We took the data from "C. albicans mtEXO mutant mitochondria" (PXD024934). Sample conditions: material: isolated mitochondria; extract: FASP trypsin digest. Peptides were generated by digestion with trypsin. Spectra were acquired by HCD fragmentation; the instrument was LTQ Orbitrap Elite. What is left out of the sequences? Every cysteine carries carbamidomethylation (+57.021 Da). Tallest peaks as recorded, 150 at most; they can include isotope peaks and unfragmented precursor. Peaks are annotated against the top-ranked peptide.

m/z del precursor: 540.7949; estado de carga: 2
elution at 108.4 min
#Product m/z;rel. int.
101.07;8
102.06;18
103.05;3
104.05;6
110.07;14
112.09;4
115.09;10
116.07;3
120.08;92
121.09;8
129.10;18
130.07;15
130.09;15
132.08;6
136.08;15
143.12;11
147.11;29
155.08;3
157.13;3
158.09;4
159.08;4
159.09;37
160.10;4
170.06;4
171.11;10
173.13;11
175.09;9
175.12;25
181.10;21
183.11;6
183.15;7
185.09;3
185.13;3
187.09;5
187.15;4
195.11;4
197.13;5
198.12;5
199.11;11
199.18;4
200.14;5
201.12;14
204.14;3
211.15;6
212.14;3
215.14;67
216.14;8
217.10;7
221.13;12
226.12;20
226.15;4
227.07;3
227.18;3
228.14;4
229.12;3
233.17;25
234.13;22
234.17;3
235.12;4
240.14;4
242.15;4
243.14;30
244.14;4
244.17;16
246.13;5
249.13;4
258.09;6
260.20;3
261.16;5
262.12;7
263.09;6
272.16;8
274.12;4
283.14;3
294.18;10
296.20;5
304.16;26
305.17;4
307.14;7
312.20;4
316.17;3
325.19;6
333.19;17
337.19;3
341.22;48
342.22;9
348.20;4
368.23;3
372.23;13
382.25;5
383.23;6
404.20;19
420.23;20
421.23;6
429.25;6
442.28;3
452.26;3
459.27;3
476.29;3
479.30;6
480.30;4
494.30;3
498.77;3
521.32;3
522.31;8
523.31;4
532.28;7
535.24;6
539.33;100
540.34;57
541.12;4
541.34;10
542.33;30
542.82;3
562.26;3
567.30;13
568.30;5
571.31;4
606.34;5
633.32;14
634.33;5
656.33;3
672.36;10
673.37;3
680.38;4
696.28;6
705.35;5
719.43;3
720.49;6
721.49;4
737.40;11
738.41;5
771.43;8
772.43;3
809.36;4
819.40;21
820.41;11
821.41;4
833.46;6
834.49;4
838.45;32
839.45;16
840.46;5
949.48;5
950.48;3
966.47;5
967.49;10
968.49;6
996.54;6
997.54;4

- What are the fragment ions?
  102.06 immonium E, 120.08 immonium F, 121.09 immonium F 13C, 129.10 y1-18, 130.09 y1-17, 147.11 y1, 159.09 immonium W, 160.10 immonium W 13C, 215.14 a2, 216.14 a2 13C, 243.14 b2, 244.14 b2 13C, 272.16 internal TGL, 316.17 y2-17, 333.19 y2, 420.23 y3, 421.23 y3 13C, 532.28 precursor-17^2, 567.30 y4, 568.30 y4 13C, 680.38 y5, 737.40 y6, 738.41 y6 13C, 838.45 y7, 839.45 y7 13C, 840.46 y7 13C2, 949.48 y8-18, 950.48 y8-18 13C, 967.49 y8, 968.49 y8 13C

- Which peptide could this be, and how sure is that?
  #1 LETGLFSWK, 99%
Likely co-fragmented peptide: LSIPTLPQVTTEPPK, 3+, precursor 540.98. Ions: 201.12 b2, 244.17 y2, 341.22 y3, 571.31 y5, 672.36 y6, 771.43 y7, 996.54 y9